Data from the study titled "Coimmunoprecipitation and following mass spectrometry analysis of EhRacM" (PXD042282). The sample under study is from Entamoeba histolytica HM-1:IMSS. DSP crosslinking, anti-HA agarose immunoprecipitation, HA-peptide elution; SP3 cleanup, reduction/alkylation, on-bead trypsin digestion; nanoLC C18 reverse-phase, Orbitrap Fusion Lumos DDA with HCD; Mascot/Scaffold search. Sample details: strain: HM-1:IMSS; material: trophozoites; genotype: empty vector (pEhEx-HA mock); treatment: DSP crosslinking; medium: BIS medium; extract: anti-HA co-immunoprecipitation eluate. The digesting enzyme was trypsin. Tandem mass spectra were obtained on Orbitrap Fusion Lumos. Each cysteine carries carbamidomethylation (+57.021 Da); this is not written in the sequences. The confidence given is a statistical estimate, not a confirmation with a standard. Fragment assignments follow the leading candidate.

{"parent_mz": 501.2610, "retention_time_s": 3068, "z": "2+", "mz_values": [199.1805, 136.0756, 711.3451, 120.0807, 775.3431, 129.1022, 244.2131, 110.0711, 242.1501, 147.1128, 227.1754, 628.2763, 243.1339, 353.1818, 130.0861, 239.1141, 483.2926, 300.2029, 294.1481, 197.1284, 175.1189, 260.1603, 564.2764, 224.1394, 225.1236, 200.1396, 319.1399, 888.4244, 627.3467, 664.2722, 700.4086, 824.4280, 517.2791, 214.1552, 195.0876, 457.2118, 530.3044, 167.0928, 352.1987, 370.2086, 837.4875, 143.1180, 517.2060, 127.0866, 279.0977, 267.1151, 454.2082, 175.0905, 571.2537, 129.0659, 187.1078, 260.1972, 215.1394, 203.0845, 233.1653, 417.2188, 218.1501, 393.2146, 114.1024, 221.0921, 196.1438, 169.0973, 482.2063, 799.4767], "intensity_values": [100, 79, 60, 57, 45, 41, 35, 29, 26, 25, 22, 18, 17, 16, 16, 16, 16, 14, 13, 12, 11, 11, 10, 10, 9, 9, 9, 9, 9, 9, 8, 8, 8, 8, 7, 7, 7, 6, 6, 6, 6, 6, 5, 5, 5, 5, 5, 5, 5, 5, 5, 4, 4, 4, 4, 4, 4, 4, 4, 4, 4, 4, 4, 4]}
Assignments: [(147.1128, "y1"), (294.1481, "y2"), (457.2118, "y3"), (571.2537, "y4"), (628.2763, "y5"), (775.3431, "y6"), (888.4244, "y7"), (227.1754, "b2"), (129.1022, "y1-18"), (130.0861, "y1-17"), (393.2146, "y3-64"), (564.2764, "y5-64"), (711.3451, "y6-64"), (824.4280, "y7-64"), (199.1805, "a2"), (319.1399, "int(FGN)"), (482.2063, "int(FGNY)"), (120.0807, "immonium F"), (136.0756, "immonium Y")]
Ranking:
1) IIFGNYM[Oxidation]K (0.99)
Chemical formula: C47H72N10O12S
Monoisotopic mass: 1000.5052 Da
Matched intensity: 57%
Bonds covered: 7 of 7
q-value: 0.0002
Protein match: Nucleolar complex protein 2 homolog, putative (EHI_105790, C4M9H6)
Protein positions: 229-236
Taxon: Entamoeba histolytica
Measured neutral mass: 1000.507 Da
Stretches of unproven order: none
Another precursor seems to contribute: AMVGIIAGGGR, 2+, precursor 501.28. Ions: y1 175.1189, b2 203.0845, y5 417.2188, y6 530.3044, y8 700.4086, y9 799.4767